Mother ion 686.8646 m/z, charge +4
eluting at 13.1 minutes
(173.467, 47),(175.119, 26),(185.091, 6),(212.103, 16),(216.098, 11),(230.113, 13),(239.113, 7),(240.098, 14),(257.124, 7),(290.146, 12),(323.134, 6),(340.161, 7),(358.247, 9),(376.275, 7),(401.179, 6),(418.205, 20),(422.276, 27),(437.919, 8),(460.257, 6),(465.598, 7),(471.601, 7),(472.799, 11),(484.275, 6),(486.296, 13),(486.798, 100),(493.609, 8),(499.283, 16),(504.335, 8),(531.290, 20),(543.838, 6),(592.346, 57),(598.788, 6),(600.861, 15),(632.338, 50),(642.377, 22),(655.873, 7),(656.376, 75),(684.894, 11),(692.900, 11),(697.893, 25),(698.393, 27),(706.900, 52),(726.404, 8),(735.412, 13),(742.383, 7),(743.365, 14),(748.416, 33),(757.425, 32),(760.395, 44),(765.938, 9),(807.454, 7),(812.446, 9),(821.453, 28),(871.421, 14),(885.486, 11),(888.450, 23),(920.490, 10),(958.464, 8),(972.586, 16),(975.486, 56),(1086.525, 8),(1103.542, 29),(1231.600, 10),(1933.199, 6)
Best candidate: [+229.1629]-QK[+229.1629]QEPNQTTQQSQQTLQDR - 0.99
Modifications: a TMT 6/10/11-plex tag on the N-terminus and a TMT 6/10/11-plex tag on K2
Elemental formula: C107[13C]8H192N34[15N]2O41
Precursor mass error: +1.4 ppm
Explained intensity: 75%
Bonds covered: 16 of 18
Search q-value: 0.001
Protein: Uncharacterized protein (CTHT_0011520, G0S0W9)
Location: 357-375
Taxon: Chaetomium thermophilum
Stretches of unproven order: Q1-K2, P5-N6
What each peak is: y(1) 175.119 | int(PN) 212.103 | int(QS) 216.098 | int(QT) 230.113 | int(QQ) 257.124 | y(2) 290.146 | int(PNQ) 340.161 | b(2)^2+ 358.247 | y(3)-17 401.179 | y(3) 418.205 | b(3)^2+ 422.276 | b(4)^2+ 486.798 | y(4) 531.290 | b(6)^2+ 592.346 | y(5) 632.338 | b(7)^2+ 656.376 | b(8)-18^2+ 697.893 | b(8)-17^2+ 698.393 | b(8)^2+ 706.900 | y(6)-18 742.383 | y(6)-17 743.365 | b(9)-18^2+ 748.416 | b(9)^2+ 757.425 | y(6) 760.395 | b(10)-18^2+ 812.446 | b(10)^2+ 821.453 | y(7)-17 871.421 | b(11)^2+ 885.486 | y(7) 888.450 | b(12)-17^2+ 920.490 | y(8)-17 958.464 | b(4) 972.586 | y(8) 975.486 | y(9)-17 1086.525 | y(9) 1103.542 | y(10) 1231.600

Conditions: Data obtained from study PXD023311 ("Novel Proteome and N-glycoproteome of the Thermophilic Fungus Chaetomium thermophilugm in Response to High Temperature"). Sample from Thermochaetoides thermophila. Sample conditions: strain: CGMCC 3.17990; material: mycelium; medium: CCM medium; time: 3 days growth; temperature: 30, 50 and 55 °C mixed in one TMT set; fraction: 1. The protease here was trypsin. Instrument: Q Exactive Plus (fragmentation by HCD).